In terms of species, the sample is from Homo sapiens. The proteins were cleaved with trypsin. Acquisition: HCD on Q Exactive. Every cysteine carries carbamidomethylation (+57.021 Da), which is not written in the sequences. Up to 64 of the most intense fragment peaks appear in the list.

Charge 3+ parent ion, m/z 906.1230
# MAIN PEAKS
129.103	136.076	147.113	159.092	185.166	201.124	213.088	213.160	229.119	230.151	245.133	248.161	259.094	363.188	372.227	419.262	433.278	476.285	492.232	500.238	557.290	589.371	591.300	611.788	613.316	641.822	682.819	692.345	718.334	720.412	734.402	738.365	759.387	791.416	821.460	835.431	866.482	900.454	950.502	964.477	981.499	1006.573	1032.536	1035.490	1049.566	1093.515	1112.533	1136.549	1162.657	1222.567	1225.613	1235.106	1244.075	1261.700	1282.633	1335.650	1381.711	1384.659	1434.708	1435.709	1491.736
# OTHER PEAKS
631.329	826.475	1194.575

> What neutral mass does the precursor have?
2715.347 Da, calculated as (m/z − 1.00728) × 3.

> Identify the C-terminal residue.
Lysine, i.e. K.

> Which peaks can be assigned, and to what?
y1 +K at 147.113; y2 +T at 248.161; y3 +D at 363.188; y4 +E at 492.232; y5 +V at 591.300; y6 +F at 738.365; y8 +N[Deamidated]K at 981.499; y9 +M at 1112.533; y10 +L at 1225.613; y10 2+ at 613.316; y11 +G at 1282.633; y11 2+ at 641.822; y12 +V at 1381.711; b7 at 835.431; b8 +E at 964.477; b9 +E at 1093.515; b10 +E at 1222.567; b10 2+ at 611.788; b11 +L at 1335.650; b12 +V at 1434.708; b13 +G at 1491.736; b21 2+ at 1235.106; y1-H2O at 129.103; y2-H2O at 230.151; a10 at 1194.575; prec-NH3 3+ at 900.454; LV-CO internal at 185.166; VE-CO internal at 201.124; LV internal at 213.160; VE internal at 229.119; LM internal at 245.133; EE internal at 259.094; b12 iso1 at 1435.709

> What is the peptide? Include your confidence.
FRSETITEEELVGLMN[Deamidated]KFVEDTK
Confidence: 98%

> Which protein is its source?
Carbonyl reductase [NADPH] 1 (CBR1, P16152), residues 158 to 180.

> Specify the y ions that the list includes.
y1, y2, y3, y4, y5, y6, y8, y9, y10, y11 and y12.

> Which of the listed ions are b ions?
b7, b8, b9, b10, b11, b12, b13 and b21.